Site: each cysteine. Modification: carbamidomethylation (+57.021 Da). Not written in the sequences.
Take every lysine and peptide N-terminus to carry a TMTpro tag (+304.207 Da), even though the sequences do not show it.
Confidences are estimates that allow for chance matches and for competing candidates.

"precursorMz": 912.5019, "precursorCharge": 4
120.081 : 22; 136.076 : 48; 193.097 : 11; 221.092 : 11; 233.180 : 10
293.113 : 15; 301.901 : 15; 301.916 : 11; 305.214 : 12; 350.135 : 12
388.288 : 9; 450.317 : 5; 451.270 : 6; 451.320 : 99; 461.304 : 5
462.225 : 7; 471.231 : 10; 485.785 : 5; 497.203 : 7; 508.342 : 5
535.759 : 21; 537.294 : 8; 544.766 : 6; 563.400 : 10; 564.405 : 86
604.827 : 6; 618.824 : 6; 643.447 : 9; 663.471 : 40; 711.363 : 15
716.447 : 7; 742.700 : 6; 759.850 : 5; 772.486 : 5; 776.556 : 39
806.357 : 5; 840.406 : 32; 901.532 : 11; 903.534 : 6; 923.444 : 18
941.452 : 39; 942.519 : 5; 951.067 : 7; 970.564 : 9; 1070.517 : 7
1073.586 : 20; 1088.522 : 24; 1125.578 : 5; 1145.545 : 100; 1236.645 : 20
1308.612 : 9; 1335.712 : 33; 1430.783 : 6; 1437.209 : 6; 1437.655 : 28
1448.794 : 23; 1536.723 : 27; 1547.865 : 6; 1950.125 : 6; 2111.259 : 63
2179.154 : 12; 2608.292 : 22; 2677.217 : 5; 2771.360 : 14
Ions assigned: y1 +K at 451.320, y2 +L at 564.405, y3 +V at 663.471, y4 +L at 776.556, y11(2+) at 951.067, y13 +PI at 2111.259, b3 +YNE at 711.363, b4 +E at 840.406, b5 +T at 941.452, b6 +F at 1088.522, b7 +G at 1145.545, b8 +Y at 1308.612, b9 +E at 1437.655, b10 +V at 1536.723, b13 +PIK at 2179.154, b5-H2O at 923.444, b6-H2O at 1070.517, internal GY-CO at 193.097, internal GY at 221.092, internal YE at 293.113, internal GYE at 350.135, internal FGYE at 497.203, internal PIK at 643.447, internal PIKE at 772.486, internal PIKEE at 901.532, immonium F at 120.081, immonium Y at 136.076, cleaved tag at 305.214
Matches:
1. YNEETFGYEVPIKEEGDYVLVLK, probability 0.99
Precursor error: +4.0 ppm
Explained intensity: 69%
Residues whose order the peaks leave open: Y1-E3, P11-I12, E14-V19

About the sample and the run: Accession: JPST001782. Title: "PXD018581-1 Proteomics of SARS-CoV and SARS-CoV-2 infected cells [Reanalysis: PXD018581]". Sample details: organism: Homo sapiens; strain: H1299; material: cells. The peptides come from proteins digested with trypsin. MS used: Q Exactive HF-X.